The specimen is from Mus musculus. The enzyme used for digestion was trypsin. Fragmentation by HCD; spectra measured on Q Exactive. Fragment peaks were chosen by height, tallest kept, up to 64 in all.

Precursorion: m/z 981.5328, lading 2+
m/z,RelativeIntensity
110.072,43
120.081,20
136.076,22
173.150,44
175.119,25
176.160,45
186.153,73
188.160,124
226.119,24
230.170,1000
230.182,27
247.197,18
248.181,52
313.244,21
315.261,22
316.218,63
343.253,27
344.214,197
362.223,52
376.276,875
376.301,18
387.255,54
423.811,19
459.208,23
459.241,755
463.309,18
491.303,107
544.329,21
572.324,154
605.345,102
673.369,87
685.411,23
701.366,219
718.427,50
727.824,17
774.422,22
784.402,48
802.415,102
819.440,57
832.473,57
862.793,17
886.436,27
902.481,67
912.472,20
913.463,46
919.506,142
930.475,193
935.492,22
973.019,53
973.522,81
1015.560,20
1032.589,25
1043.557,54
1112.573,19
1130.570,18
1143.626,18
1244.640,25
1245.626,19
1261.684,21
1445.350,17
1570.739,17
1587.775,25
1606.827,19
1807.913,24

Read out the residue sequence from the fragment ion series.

The precursor sits at m/z 981.5328 with charge 2+, so the neutral mass is 1961.051 Da.

From a start of water plus a proton (19.018), the y ions read from the C-terminal end:
y1 376.276: +357.258 = K(+229.16)
y2 491.303: +115.027 = D
y3 605.345: +114.042 = N
y4 718.427: +113.082 = L/I
y5 832.473: +114.046 = N
y6 919.506: +87.033 = S
y7 1032.589: +113.083 = L/I
y9 1261.684: +229.095 = perhaps Q + T (order unknown)
The last y ion falls 700.37 short of MH+, which corresponds to a stretch of undetermined residues

The b-ion series, read from the N-terminus, with a start of 1.007 (one proton):
b1 344.214: +343.207 = N with the terminal +229.16
b2 459.241: +115.027 = D
b3 572.324: +113.083 = L/I
b4 701.366: +129.042 = E
b5 802.415: +101.049 = T
b6 930.475: +128.060 = Q
b7 1043.557: +113.082 = L/I
b9 1244.640: +201.083 = perhaps N + S (order unknown)

(tmt)-NDLETQISNLNDK(tmt), calculated mass 1961.047 Da, is the peptide that was matched. The ladders do not distinguish L from I.

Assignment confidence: 99%
Fragment annotation:
intact tag: 230.170
a1: 316.218
b1: 344.214
y1: 376.276
int DLET: 459.208
b2: 459.241
y2: 491.303
a3: 544.329
b3: 572.324
y3: 605.345
a4: 673.369
b4: 701.366
y4: 718.427
a5: 774.422
b5-H2O: 784.402
b5: 802.415
y5: 832.473
y6-NH3: 902.481
y6: 919.506
b6: 930.475
p-NH3(2+): 973.019
p-NH3(2+)+i: 973.522
y7-NH3: 1015.560
y7: 1032.589
b7: 1043.557
b8-H2O: 1112.573
y8-NH3: 1143.626
b9: 1244.640
y9: 1261.684